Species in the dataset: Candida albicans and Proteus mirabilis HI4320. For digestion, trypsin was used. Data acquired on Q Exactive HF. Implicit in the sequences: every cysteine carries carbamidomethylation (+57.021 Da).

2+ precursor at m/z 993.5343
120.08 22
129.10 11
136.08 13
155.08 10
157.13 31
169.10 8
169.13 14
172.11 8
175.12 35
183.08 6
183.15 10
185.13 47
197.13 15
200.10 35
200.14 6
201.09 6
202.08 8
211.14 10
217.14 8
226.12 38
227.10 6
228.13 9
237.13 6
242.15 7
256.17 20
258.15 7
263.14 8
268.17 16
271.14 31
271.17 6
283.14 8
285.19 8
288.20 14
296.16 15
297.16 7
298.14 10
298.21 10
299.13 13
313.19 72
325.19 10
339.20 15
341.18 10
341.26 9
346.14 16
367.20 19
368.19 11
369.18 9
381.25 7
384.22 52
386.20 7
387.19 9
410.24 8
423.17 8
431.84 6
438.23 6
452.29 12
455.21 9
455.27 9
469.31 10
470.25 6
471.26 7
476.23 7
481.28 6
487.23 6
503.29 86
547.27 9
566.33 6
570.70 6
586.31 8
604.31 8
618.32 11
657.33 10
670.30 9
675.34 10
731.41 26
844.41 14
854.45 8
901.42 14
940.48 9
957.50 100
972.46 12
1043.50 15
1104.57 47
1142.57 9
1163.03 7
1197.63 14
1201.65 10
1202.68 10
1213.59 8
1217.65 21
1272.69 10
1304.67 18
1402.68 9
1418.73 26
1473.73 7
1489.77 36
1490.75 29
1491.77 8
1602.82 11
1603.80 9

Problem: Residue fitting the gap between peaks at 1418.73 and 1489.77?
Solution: That is a gap of 71.04, so it matches alanine (A) (residue mass 71.04).

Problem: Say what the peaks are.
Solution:
y1 175.12
y2 288.20
y4 503.29
y5 618.32
y6 731.41
y8 957.50
y9 1104.57
y10 1217.65
y12 1418.73
y13 1489.77
b2 185.13
b3 313.19
b4 384.22
y8-NH3 940.48
b3-NH3 296.16
b4-NH3 367.20
a2 157.13
a3 285.19
internal-AQ-CO 172.11
internal-AQ 200.10
internal-NS 202.08
internal-PE 227.10
internal-QL 242.15
internal-ALA 256.17
internal-AQA 271.14
imm F 120.08

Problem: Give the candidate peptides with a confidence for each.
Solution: LAQALANSLFPELDSQLR (prob. 99%)

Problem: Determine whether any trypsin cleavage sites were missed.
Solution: None were missed.

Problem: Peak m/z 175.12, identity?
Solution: Peak at m/z 175.12, assigned y1: the last residue (R), charge 1+.

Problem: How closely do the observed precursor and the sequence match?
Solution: A theoretical m/z of 993.5364 puts the error at -2.1 ppm.

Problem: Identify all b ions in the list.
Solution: b2, b3 and b4.